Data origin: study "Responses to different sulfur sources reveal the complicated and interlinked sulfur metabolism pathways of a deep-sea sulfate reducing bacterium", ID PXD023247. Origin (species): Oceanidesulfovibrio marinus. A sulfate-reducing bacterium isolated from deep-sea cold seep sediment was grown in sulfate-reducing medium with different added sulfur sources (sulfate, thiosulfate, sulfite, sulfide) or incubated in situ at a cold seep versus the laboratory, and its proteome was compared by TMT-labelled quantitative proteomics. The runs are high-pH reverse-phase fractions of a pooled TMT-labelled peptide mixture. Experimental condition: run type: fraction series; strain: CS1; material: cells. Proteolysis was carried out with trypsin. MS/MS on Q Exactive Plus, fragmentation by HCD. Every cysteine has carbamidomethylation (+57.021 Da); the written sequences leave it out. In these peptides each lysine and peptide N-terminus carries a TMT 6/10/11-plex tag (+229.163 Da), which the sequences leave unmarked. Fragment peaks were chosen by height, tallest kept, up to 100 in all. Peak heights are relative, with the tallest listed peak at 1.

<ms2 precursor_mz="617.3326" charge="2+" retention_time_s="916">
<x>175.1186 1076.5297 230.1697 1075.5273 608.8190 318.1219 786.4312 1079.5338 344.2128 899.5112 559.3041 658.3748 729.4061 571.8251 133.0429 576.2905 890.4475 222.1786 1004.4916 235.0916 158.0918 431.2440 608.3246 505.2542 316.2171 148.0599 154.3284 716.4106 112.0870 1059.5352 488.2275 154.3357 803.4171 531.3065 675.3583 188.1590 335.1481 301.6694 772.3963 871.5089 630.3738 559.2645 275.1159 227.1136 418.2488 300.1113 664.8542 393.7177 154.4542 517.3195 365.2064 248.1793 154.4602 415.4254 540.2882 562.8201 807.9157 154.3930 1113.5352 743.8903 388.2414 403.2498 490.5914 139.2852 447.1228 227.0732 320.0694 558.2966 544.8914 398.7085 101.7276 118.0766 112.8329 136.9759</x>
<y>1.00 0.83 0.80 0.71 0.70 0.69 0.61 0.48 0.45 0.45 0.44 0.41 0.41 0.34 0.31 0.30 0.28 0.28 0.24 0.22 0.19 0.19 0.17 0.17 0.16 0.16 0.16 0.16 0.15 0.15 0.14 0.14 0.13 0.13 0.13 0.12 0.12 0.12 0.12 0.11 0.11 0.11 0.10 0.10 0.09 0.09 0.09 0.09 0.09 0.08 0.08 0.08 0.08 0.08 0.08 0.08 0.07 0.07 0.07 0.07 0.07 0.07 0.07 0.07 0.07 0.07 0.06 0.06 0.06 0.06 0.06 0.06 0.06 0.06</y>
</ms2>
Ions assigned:
y1+ +R	175.1186
y2+ +C	335.1481
y4+ +GL	505.2542
y5+ +A	576.2905
y6+ +V	675.3583
y7+ +Q	803.4171
y8+ +S	890.4475
b1+ +N	344.2128
b2+ +S	431.2440
b3+ +Q	559.3041
b4+ +V	658.3748
b5+ +A	729.4061
b6+ +G	786.4312
b7+ +L	899.5112
b8+ +C	1059.5352
y1-NH3+	158.0918
y2-NH3+	318.1219
y4-NH3+	488.2275
y5-NH3+	559.2645
a1+	316.2171
a2+	403.2498
a3+	531.3065
a4+	630.3738
precursor-H2O++	608.3246
precursor-NH3++	608.8190
immonium R-NH3	112.0870
immonium C(cam)	133.0429
tag ion	230.1697
Peptide call: NSQVAGLCR, 99%
Modified residues: only the fixed ones
Molecular formula: C47[13C]4H89N16[15N]O16S
Theoretical neutral mass: 1232.6498 Da
Precursor error: +0.6 ppm
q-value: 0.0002
Organism: Oceanidesulfovibrio marinus
Residues whose order the peaks leave open: none